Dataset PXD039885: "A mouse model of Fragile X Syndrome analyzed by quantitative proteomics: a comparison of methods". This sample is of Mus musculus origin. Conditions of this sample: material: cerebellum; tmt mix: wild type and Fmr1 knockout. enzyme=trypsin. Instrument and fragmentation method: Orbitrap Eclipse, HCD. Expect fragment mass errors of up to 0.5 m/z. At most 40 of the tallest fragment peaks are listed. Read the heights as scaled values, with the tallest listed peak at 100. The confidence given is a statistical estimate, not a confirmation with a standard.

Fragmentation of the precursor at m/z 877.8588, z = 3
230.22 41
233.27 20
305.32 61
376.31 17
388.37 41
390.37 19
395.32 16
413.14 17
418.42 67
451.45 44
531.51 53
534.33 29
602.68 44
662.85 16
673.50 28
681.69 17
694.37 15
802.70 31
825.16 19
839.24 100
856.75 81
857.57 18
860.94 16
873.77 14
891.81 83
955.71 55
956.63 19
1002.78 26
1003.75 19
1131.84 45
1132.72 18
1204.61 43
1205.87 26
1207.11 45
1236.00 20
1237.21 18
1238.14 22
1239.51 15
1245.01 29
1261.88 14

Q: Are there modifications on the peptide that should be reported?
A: Yes; a TMTpro tag on the N-terminus, a TMTpro tag on K10, oxidation on M14 and a TMTpro tag on K15.

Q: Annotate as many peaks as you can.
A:
- 451.45: y(1)+
- 955.71: y(5)+
- 418.42: b(1)+
- 531.51: b(2)+
- 602.68: b(3)+
- 673.50: b(4)+
- 802.70: b(5)+
- 873.77: b(6)+
- 1002.78: b(7)+
- 1131.84: b(8)+
- 1245.01: b(9)+
- 839.24: b(10)++
- 390.37: a(1)+
- 956.63: y(5)+ 13C
- 1003.75: b(7)+ 13C
- 1132.72: b(8)+ 13C

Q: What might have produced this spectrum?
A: (+304.21)-LLAAEAEELK(+304.21)PLFM(+15.99)K(+304.21)
Conf.: 99%